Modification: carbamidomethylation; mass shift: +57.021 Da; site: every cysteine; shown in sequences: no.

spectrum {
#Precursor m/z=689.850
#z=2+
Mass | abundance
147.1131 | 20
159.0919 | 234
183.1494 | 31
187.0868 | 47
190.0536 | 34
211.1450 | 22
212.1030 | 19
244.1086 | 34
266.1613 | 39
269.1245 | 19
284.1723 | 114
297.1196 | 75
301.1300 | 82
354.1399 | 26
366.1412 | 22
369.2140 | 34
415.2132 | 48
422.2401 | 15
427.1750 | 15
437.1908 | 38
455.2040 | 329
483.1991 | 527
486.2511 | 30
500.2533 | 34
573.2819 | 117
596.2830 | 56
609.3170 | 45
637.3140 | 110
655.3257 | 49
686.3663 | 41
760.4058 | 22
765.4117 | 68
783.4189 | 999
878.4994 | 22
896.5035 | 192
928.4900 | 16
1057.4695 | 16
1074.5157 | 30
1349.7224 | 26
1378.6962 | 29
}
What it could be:
  (-17.03)-QAGGWLPISAMHK (99%)
PTMs: cyclisation to pyroglutamate on the N-terminus
Calculated monoisotopic mass: 1377.6863 Da
Intensity explained: 90%
Cleavages seen: 9 of 12
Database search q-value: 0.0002
Neutral mass: 1377.685 Da
Fragment ions:
- 783.4189: y7
- 483.1991: b5
- 455.2040: a5
- 159.0919: Imm-W
- 896.5035: y8
- 573.2819: y5
- 284.1723: y2
- 637.3140: int(PISAMH)
- 301.1300: int(GGW)
- 297.1196: b4
- 765.4117: y7-H2O
- 596.2830: b6
- 415.2132: y3
- 686.3663: y6
- 266.1613: y2-H2O
- 244.1086: int(GW)
- 369.2140: int(PISA)
- 500.2533: int(PISAM)
- 183.1494: int(LP-CO)
- 486.2511: y4
- 1378.6962: parent
- 211.1450: int(LP)
- 878.4994: y8-H2O
- 147.1131: y1
- 269.1245: a4
- 212.1030: a3
- 427.1750: int(SAMH)

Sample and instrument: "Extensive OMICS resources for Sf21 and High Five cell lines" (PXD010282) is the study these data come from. The study's record names Spodoptera frugiperda and Trichoplusia ni. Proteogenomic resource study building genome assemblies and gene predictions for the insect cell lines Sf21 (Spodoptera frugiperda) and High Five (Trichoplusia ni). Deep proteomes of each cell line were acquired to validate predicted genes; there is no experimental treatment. Sample conditions: strain: High Five; material: cells; extract: tryptic peptides, high pH reversed-phase prefractionated; method: MaxQuant Andromeda peak list, HCD FTMS. Digestion was done with trypsin. Fragment peaks have been charge-reduced to 1+ wherever their charge could be determined.